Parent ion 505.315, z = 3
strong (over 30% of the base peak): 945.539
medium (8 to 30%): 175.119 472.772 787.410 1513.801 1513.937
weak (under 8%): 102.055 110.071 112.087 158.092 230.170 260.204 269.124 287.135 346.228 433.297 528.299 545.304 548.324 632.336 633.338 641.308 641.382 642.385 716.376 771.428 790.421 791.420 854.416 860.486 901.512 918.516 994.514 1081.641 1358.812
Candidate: (+229.16)-EHK(+229.16)LDGK(+229.16) 0.90
PTMs: a TMT 6/10/11-plex tag on the N-terminus, a TMT 6/10/11-plex tag on K3 and a TMT 6/10/11-plex tag on K7
Bonds covered: 2 of 6
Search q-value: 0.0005
Source protein: Heterogeneous nuclear ribonucleoprotein D-like (HNRNPDL, O14979)
Ion assignments:
imm. E: 102.055
imm. H: 110.071
whole tag: 230.170
y(2): 433.297
y(3): 548.324
b(5): 1081.641
precursor: 1513.937

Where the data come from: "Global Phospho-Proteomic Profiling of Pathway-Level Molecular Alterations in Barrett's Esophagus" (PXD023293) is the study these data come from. Sample: Homo sapiens. Conditions of this sample: material: esophageal biopsy; multiplexed: Barrett's esophagus, paired adjacent normal and non-Barrett's control biopsies. Cleaved with trypsin. Note that the instrument was Q Exactive HF-X. Fragment peaks have been charge-reduced to 1+ wherever their charge could be determined.